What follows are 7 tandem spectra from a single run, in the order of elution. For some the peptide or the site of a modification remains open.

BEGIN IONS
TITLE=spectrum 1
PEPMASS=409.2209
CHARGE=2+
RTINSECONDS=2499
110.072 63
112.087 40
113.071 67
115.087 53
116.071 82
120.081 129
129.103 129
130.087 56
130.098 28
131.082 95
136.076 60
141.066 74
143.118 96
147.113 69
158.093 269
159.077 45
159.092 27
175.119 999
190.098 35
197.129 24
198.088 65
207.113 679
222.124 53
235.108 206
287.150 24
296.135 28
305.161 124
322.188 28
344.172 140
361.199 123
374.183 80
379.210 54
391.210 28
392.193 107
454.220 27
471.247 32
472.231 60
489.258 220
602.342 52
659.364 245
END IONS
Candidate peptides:
#1 GTGIQWR [90%]
Modifications: none
Annotation: 175.119 = y1 | 361.199 = y2 | 489.258 = y3 | 602.342 = y4 | 659.364 = y5 | 159.077 = b2 | 158.093 = y1-NH3 | 344.172 = y2-NH3 | 471.247 = y3-H2O | 472.231 = y3-NH3 | 141.066 = b2-H2O | 198.088 = b3-H2O | 131.082 = a2 | 112.087 = imm. R-NH3 | 159.092 = imm. W

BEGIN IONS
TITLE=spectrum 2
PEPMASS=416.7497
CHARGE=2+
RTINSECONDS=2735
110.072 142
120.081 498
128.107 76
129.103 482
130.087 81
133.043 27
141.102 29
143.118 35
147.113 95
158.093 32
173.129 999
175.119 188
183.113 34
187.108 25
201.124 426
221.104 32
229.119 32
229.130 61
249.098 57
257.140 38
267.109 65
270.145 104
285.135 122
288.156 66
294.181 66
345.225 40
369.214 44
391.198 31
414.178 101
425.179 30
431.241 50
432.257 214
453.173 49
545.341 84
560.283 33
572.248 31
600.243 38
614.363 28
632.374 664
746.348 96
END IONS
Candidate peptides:
#1 SISISVAR [85%]
Modifications: none
From protein: Keratin, type II cytoskeletal 1 (KRT1, P04264)
Annotation: 175.119 = y1 | 345.225 = y3 | 432.257 = y4 | 545.341 = y5 | 632.374 = y6 | 201.124 = b2 | 288.156 = b3 | 158.093 = y1-NH3 | 229.130 = y2-NH3 | 614.363 = y6-H2O | 183.113 = b2-H2O | 270.145 = b3-H2O | 173.129 = a2 | 187.108 = int SV
Probably co-isolated: FKDLGEEHFK (3+, m/z 417.21): 147.113 = y1 | 294.181 = y2 | 391.198 = b3 | 431.241 = y3 | 560.283 = y4 | 746.348 = y6

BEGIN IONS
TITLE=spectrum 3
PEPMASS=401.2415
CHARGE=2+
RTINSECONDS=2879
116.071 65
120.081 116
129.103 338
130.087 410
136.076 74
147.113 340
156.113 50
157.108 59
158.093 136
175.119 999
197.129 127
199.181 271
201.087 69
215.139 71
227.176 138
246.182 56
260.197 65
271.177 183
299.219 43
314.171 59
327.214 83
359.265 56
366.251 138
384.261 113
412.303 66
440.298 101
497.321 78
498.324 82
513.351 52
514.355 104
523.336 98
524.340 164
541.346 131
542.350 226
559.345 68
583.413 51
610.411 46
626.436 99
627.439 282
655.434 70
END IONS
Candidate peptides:
#1 ELAELVK [85%]
Modifications: none
Annotation: 147.113 = y1 | 246.182 = y2 | 359.265 = y3 | 559.345 = y5 | 314.171 = b3 | 129.103 = y1-H2O | 130.087 = y1-NH3 | 215.139 = a2

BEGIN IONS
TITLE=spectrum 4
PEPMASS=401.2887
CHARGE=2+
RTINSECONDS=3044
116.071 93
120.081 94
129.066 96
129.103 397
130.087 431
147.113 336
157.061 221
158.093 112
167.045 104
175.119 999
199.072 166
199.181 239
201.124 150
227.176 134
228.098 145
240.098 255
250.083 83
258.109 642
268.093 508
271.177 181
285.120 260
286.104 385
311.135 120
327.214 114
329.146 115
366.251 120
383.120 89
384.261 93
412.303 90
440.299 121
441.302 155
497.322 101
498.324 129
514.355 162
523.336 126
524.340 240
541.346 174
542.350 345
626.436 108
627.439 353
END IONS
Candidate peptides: not identified

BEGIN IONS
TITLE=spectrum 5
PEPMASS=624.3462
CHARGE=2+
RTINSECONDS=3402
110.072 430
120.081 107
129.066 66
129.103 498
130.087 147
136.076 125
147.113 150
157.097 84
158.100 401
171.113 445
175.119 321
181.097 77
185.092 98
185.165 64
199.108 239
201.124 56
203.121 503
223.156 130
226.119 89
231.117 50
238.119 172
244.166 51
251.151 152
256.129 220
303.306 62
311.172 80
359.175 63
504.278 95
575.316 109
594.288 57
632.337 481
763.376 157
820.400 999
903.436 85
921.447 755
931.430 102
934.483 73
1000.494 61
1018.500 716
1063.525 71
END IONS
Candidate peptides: unknown
Part of the spectrum fits: MVPTGMGASLER (2+, m/z 624.81): 175.119 = y1 | 231.117 = b2 | 504.278 = y4 | 575.316 = y5 | 632.337 = y6 | 763.376 = y7 | 820.400 = y8 | 921.447 = y9 | 1018.500 = y10

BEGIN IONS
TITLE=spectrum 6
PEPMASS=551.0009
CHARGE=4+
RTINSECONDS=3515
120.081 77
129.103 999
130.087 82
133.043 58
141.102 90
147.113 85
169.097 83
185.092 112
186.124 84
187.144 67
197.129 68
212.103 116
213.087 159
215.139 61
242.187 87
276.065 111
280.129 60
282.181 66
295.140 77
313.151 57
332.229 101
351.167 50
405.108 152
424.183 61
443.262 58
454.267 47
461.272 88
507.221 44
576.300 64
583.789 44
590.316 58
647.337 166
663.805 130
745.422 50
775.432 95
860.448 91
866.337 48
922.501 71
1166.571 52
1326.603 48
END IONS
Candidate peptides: unassigned

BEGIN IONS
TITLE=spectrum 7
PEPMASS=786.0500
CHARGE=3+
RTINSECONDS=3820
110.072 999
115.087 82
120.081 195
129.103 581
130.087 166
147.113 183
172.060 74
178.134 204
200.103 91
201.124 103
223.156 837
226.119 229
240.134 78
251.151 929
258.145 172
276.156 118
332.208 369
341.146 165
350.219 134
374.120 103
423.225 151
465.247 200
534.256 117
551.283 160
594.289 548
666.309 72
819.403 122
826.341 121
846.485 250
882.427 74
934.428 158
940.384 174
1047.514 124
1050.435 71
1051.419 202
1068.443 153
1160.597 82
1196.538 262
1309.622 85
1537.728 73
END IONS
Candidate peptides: not identified

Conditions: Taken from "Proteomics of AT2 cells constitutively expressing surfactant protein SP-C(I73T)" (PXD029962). The sample is from Mus musculus. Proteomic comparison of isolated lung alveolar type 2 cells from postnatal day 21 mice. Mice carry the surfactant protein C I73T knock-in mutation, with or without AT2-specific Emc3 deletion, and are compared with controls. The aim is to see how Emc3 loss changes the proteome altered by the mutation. Experimental condition: strain: C57BL/6J; material: isolated lung alveolar type 2 cells; genotype: Sftpc I73T knock-in with Emc3 deletion in AT2 cells (I73T/CreERT;Emc3 flox/flox). The enzyme used for digestion was trypsin. Data were collected with HCD fragmentation on Q Exactive HF.